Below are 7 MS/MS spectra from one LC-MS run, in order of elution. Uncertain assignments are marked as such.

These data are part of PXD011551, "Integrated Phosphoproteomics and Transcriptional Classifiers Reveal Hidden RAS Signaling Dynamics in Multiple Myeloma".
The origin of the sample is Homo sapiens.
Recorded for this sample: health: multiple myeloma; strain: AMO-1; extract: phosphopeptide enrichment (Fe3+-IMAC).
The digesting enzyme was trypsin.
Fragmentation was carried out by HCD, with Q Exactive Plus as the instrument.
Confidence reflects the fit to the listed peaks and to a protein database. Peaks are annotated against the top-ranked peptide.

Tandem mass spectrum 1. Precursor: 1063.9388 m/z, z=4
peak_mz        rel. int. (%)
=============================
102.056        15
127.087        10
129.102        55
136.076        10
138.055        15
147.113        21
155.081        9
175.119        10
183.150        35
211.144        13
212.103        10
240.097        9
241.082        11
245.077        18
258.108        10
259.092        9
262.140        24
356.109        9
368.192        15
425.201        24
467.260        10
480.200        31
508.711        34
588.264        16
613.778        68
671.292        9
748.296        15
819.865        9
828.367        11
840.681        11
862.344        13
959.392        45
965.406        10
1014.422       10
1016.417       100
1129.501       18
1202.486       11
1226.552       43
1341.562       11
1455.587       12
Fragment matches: 147.113 is y1 +K, 262.140 is y2 +D, 425.201 is y3 +Y, 588.264 is y4 +Y, 748.296 is y5 +C[Carbamidomethyl], 862.344 is y6 +N, 959.392 is y7 +P, 480.200 is y7++, 1016.417 is y8 +G, 508.711 is y8++, 1129.501 is y9 +L, 1226.552 is y10 +P, 613.778 is y10++, 1341.562 is y11 +D, 671.292 is y11++, 258.108 is b2 +QE, 828.367 is b16++, 1455.587 is b27++, 129.102 is y1-H2O, 240.097 is b2-H2O, 241.082 is b2-NH3, 368.192 is b3-H2O, 819.865 is b16-NH3++, 127.087 is GP-CO internal, 155.081 is GP internal, 183.150 is PL-CO internal, 211.144 is PL internal, 212.103 is PN internal, 245.077 is ED internal, 259.092 is EE internal, 102.056 is Imm-E, 136.076 is Imm-Y
Candidate: QEKPVNGEDKGDSGVDTQNS[Phospho]EGNADEEDPLGPNC[Carbamidomethyl]YYDK at M+2 [tentative, 40%]; QEKPVNGEDKGDS[Phospho]GVDTQNSEGNADEEDPLGPNC[Carbamidomethyl]YYDK at M+2 [doubtful, 25%]; QEKPVNGEDKGDSGVDT[Phospho]QNSEGNADEEDPLGPNC[Carbamidomethyl]YYDK at M+2 [doubtful, 20%]
Same sequence; the site is what is uncertain.
Species: Homo sapiens | Observed mass: 4251.726 Da (M+2 peak)

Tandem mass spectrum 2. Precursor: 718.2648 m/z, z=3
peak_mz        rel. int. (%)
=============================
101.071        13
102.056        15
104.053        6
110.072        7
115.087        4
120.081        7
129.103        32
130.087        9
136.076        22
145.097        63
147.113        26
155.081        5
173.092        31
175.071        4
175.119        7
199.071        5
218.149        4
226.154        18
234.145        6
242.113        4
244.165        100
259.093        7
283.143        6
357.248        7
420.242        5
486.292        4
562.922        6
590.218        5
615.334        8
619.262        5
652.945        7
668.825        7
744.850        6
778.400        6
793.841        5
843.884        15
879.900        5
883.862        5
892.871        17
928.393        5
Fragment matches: 147.113 is y1 +K, 244.165 is y2 +P, 357.248 is y3 +I, 486.292 is y4 +E, 615.334 is y5 +E, 778.400 is y6 +Y, 173.092 is b2 +TA, 129.103 is y1-H2O, 130.087 is y1-NH3, 226.154 is y2-H2O, 793.841 is y13-H3PO4++, 155.081 is b2-H2O, 242.113 is b3-H3PO4, 145.097 is a2, 259.093 is EE internal, 102.056 is Imm-E, 136.076 is Imm-Y
Candidate: TAS[Phospho]ETRS[Phospho]EGS[Phospho]EYEEIPK [tentative, 50%]; TAS[Phospho]ET[Phospho]RSEGS[Phospho]EYEEIPK [doubtful, 20%]; TAS[Phospho]ET[Phospho]RS[Phospho]EGSEYEEIPK [doubtful, 15%]
Same sequence; the site is what is uncertain.
Species: Homo sapiens | Observed mass: 2151.773 Da

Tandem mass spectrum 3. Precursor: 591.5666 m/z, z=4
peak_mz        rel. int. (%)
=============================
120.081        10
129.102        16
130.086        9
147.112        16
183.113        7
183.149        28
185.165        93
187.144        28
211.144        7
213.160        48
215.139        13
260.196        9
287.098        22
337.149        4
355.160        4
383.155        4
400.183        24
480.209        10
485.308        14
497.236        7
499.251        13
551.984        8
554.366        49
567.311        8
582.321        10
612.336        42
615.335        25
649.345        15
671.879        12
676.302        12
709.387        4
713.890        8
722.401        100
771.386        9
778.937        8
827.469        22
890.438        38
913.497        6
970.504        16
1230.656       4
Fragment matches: none made
Candidate: no peptide assigned
Observed mass: 2362.237 Da

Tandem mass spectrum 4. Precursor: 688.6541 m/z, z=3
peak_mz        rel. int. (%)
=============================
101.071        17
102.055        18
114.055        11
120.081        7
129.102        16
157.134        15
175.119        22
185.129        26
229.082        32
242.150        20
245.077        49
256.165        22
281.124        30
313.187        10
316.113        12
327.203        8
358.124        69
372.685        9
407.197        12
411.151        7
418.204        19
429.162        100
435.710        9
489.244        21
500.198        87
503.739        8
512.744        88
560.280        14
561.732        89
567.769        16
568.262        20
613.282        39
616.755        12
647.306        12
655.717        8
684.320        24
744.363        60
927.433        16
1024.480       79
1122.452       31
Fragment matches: none made
Candidate: unassigned
Observed mass: 2062.940 Da

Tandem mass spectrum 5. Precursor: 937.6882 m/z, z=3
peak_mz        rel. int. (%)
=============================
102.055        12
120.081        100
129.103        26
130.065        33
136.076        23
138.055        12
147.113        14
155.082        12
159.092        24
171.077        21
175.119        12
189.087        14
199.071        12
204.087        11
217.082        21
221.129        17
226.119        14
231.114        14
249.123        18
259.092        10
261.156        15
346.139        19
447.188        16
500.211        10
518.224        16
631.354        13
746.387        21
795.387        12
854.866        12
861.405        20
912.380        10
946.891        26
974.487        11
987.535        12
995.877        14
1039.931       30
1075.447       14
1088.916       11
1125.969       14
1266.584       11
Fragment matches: 147.113 is y1 +K, 261.156 is y2 +N, 631.354 is y5 +RDV, 746.387 is y6 +D, 861.405 is y7 +D, 974.487 is y8 +I, 1266.584 is y10 +YE, 129.103 is y1-H2O, 854.866 is y14-H3PO4++, 912.380 is y15-H3PO4++, 995.877 is y16-H2O++, 1088.916 is y17-H2O++, 199.071 is b2-H3PO4, 346.139 is b3-H3PO4, 447.188 is b4-H3PO4, 518.224 is b5-H3PO4, 221.129 is FT-CO internal, 231.114 is FT-H2O internal, 249.123 is FT internal, 259.092 is EE internal, 102.055 is Imm-E, 120.081 is Imm-F, 136.076 is Imm-Y, 159.092 is Imm-W
Candidate: N[Deamidated]T[Phospho]FTAWSDEES[Phospho]DYEIDDRDVNK at M+1 [leaning, 65%]; NTFTAWS[Phospho]DEES[Phospho]DYEIDDRDVNK at M+2 [doubtful, 25%]
Species: Homo sapiens | Observed mass: 2810.043 Da (M+1 peak)

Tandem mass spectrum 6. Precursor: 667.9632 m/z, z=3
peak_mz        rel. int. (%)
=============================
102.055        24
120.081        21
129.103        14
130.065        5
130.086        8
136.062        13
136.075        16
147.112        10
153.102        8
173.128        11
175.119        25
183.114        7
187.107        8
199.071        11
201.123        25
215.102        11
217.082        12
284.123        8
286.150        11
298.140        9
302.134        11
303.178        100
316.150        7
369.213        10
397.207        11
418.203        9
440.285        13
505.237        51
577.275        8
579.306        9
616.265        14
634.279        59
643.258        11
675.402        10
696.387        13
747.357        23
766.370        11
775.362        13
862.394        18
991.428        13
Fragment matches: 175.119 is y1 +R, 303.178 is y2 +Q, 418.203 is y3 +D, 505.237 is y4 +S, 634.279 is y5 +E, 747.357 is y6 +L, 862.394 is y7 +D, 991.428 is y8 +E, 215.102 is b2 +VD, 302.134 is b3 +S, 286.150 is y2-NH3, 616.265 is y5-H2O, 284.123 is b3-H2O, 397.207 is b4-H2O, 696.387 is b7-H3PO4, 187.107 is a2, 173.128 is SL-CO internal, 183.114 is SL-H2O internal, 199.071 is SE-H2O internal, 201.123 is SL internal, 217.082 is SE internal, 298.140 is DSL-H2O internal, 316.150 is DSL internal, 102.055 is Imm-E
Candidate: VDSLVS[Phospho]LSEEDLESDQR at M+1 [tentative, 60%]; VDSLVSLS[Phospho]EEDLESDQR at M+1 [doubtful, 35%]; VDS[Phospho]LVSLSEEDLESDQR at M+1 [doubtful, 5%]
Same sequence; the site is what is uncertain.
Species: Homo sapiens | Observed mass: 2000.868 Da (M+1 peak)

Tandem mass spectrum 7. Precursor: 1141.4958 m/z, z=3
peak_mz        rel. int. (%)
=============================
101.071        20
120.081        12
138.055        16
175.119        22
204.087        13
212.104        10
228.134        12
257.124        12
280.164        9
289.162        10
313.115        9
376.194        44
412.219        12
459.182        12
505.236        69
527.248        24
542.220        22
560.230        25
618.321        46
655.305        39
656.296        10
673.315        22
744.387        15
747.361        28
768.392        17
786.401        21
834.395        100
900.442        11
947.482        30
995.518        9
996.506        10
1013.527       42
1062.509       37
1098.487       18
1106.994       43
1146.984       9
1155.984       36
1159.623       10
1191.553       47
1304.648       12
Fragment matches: 175.119 is y1 +R, 289.162 is y2 +N, 376.194 is y3 +S, 505.236 is y4 +E, 618.321 is y5 +I, 747.361 is y6 +E, 834.395 is y7 +S, 947.482 is y8 +I, 1062.509 is y9 +D, 1191.553 is y10 +E, 459.182 is b4, 560.230 is b5 +T, 673.315 is b6 +L, 786.401 is b7 +I, 900.442 is b8 +N, 1013.527 is b9 +I, 1155.984 is y20-H3PO4++, 313.115 is b3-H2O, 542.220 is b5-H2O, 655.305 is b6-H2O, 768.392 is b7-H2O, 995.518 is b9-H2O, 996.506 is b9-NH3, 228.134 is IN internal, 257.124 is QQ internal, 412.219 is NIPS internal, 527.248 is PSLND internal, 101.071 is Imm-Q
Candidate: DSQQTLINIPSLNDS[Phospho]DS[Phospho]EIEDISEIESNR at M+1 [tentative, 45%]; DSQQTLINIPS[Phospho]LNDSDS[Phospho]EIEDISEIESNR at M+1 [doubtful, 25%]; DSQQTLINIPS[Phospho]LNDS[Phospho]DSEIEDISEIESNR at M+1 [doubtful, 25%]
Same sequence; the site is what is uncertain.
Species: Homo sapiens | Observed mass: 3421.466 Da (M+1 peak)